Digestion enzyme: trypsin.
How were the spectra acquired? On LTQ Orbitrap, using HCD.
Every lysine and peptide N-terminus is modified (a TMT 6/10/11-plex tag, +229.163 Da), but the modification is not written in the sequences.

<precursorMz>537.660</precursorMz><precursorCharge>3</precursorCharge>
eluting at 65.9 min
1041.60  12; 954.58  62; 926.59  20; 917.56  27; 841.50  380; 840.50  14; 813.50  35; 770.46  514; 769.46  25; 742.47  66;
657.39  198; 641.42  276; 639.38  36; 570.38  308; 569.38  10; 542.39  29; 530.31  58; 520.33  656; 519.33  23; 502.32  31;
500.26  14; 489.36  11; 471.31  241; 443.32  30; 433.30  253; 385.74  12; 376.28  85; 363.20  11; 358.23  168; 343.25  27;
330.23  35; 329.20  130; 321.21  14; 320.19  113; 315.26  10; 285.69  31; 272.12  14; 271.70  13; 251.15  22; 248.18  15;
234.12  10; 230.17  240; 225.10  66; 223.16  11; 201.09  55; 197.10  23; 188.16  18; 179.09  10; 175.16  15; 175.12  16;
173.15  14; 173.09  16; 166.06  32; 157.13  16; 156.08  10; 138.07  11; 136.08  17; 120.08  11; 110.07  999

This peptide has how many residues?
Number of residues: 11.

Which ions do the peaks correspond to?
110.07 immonium H, 520.33 y3+, 770.46 b5+, 841.50 b6+, 570.38 b3+, 641.42 b4+, 433.30 y2+, 471.31 b2+, 230.17 cleaved tag, 657.39 y4+, 358.23 b1+, 329.20 y4++, 320.19 y4-H2O++, 376.28 y1+, 742.47 a5+, 225.10 int(HS), 954.58 b7+, 201.09 int(AE), 639.38 y4-H2O+, 813.50 a6+, 330.23 a1+, 502.32 y3-H2O+, 443.32 a2+, 542.39 a3+, 197.10 int(HS-CO), 251.15 int(IH), 926.59 a7+, 173.09 int(AE-CO), 272.12 int(AEA), 385.74 y5++, 1041.60 y8+, 223.16 int(IH-CO)

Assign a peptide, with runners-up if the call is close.
QLVAEAIHSGK, probability 0.99

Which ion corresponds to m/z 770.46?
m/z 770.46, ion b5+, the first 5 residues (QLVAE), charge 1+.

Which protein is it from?
Kanadaptin (SLC4A1AP, Q9BWU0), residues 358 to 368.